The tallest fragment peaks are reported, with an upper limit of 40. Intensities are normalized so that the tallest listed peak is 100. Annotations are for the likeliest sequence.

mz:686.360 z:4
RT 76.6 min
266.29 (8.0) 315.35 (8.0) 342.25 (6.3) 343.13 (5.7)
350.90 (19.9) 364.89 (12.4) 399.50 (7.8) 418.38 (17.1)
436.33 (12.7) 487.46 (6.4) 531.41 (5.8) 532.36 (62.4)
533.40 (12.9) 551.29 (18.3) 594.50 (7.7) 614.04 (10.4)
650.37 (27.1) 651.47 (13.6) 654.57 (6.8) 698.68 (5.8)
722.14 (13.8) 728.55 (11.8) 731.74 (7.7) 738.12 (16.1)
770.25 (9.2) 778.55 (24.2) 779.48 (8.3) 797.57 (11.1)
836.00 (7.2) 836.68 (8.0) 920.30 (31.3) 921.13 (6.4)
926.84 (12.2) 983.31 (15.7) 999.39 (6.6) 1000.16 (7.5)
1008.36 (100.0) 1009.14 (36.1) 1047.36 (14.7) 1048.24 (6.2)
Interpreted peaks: 436.33 = y3+ +FNR | 551.29 = y4+ +D | 650.37 = y5+ +V | 722.14 = y12++ | 836.00 = y14++ +DL | 1008.36 = y17++ +C(+57.02)P(+15.99)A | 738.12 = y19+++ +PV | 418.38 = b1+ +(+304.21)-I | 532.36 = b2+ +N | 728.55 = b4+ +PV | 364.89 = b4++ | 926.84 = b14++ | 983.31 = b15++ +I | 1047.36 = b16++ +Q | 778.55 = y6+ or y13++ | 533.40 = b2+ M+1 | 651.47 = y5+ M+1
Putative peptide: (+304.21)-INPVC(+57.02)P(+15.99)ADLVIDHSIQVDFNR
ID confidence: 0.65
Alternative assignments: (+304.21)-INP(+15.99)VC(+57.02)PADLVIDHSIQVDFNR, 0.05
Precursor neutral mass: 2741.411 Da

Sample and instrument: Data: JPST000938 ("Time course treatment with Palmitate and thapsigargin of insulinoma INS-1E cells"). The sample derives from Rattus rattus. Sample conditions: material: INS-1E insulinoma cells; strain: INS-1E. Proteolysis was carried out with trypsin. Which instrument and fragmentation? LTQ Orbitrap Velos and CID. Fragments were measured at unit resolution, so match them within 0.5 m/z.